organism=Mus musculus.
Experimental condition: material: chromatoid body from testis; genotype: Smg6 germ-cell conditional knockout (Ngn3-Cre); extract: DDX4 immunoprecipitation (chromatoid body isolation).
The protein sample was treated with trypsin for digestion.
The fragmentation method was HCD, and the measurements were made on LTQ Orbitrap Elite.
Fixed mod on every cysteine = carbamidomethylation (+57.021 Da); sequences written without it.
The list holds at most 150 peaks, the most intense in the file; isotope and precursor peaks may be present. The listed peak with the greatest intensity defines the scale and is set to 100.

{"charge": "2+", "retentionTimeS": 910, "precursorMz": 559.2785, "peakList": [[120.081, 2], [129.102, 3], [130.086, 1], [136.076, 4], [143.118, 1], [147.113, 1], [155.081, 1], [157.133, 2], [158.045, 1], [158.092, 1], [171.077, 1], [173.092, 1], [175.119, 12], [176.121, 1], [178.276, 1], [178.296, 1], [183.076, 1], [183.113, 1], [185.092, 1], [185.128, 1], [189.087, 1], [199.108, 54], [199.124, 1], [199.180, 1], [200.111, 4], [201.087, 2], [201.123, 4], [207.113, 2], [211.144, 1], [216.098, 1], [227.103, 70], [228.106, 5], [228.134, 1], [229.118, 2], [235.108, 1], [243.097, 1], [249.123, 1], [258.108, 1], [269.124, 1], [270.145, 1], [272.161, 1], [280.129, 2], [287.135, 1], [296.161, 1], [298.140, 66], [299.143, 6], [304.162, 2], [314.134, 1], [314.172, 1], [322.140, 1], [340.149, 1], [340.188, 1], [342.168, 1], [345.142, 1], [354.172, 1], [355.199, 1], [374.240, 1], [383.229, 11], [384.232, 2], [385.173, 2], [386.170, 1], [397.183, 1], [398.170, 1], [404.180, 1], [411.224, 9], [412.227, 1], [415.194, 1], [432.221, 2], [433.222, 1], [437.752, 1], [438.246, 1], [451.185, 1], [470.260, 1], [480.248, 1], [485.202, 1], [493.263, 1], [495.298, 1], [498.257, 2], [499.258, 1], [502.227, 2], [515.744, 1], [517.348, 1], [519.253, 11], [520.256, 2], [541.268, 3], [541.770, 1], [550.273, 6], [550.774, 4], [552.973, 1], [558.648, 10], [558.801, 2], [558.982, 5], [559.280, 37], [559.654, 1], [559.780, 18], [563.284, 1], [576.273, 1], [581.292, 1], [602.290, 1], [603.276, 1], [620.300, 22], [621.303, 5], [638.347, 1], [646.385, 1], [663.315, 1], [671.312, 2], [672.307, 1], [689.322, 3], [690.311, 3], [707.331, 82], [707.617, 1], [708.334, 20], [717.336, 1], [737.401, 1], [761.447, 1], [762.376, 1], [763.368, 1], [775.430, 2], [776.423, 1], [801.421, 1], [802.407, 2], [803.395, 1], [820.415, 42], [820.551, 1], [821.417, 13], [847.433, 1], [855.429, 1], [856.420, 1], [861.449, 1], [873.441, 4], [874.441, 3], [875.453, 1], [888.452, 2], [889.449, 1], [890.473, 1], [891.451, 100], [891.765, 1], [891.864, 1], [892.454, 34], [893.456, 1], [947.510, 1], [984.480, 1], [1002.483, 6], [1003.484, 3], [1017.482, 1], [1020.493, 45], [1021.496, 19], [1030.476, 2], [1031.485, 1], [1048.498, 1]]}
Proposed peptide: PEALSTSQER
Match confidence: 0.99
Chemical formula: C45H76N14O19 | Share of listed intensity explained: 89% | Precursor neutral mass: 1116.542 Da | Termini: one end was not made by the enzyme | Residues whose order the peaks leave open: none
Fragment ions:
m/z 175.119: y1
m/z 304.162: y2
m/z 432.221: y3
m/z 519.253: y4
m/z 620.300: y5
m/z 707.331: y6
m/z 354.172: y6^2
m/z 820.415: y7
m/z 891.451: y8
m/z 1020.493: y9
m/z 227.103: b2
m/z 298.140: b3
m/z 411.224: b4
m/z 498.257: b5
m/z 158.092: y1-NH3
m/z 287.135: y2-NH3
m/z 415.194: y3-NH3
m/z 502.227: y4-NH3
m/z 602.290: y5-H2O
m/z 603.276: y5-NH3
m/z 689.322: y6-H2O
m/z 690.311: y6-NH3
m/z 802.407: y7-H2O
m/z 803.395: y7-NH3
m/z 873.441: y8-H2O
m/z 1002.483: y9-H2O
m/z 280.129: b3-H2O
m/z 480.248: b5-H2O
m/z 581.292: b6-H2O
m/z 199.108: a2
m/z 270.145: a3
m/z 383.229: a4
m/z 470.260: a5
m/z 550.273: p-H2O^2
m/z 559.280: p^2
m/z 157.133: int. AL-CO
m/z 171.077: int. ST-H2O
m/z 173.092: int. EA-CO
m/z 183.076: int. EA-H2O
m/z 183.113: int. LS-H2O
m/z 185.128: int. AL
m/z 189.087: int. ST
m/z 201.087: int. EA
m/z 201.123: int. LS
m/z 216.098: int. SQ
m/z 258.108: int. QE
m/z 272.161: int. ALS
m/z 296.161: int. EAL-H2O
m/z 314.172: int. EAL
m/z 345.142: int. SQE
m/z 404.180: int. STSQ
m/z 176.121: y1 M+1
m/z 200.111: a2 M+1
m/z 228.106: b2 M+1
m/z 299.143: b3 M+1
m/z 384.232: a4 M+1
m/z 412.227: b4 M+1
m/z 433.222: y3 M+1
m/z 499.258: b5 M+1
m/z 520.256: y4 M+1
m/z 550.774: p-H2O^2 M+1
m/z 559.780: p^2 M+1
m/z 621.303: y5 M+1
m/z 708.334: y6 M+1
m/z 821.417: y7 M+1
m/z 874.441: y8-H2O M+1
m/z 892.454: y8 M+1
m/z 893.456: y8 M+2
m/z 1003.484: y9-H2O M+1
m/z 1021.496: y9 M+1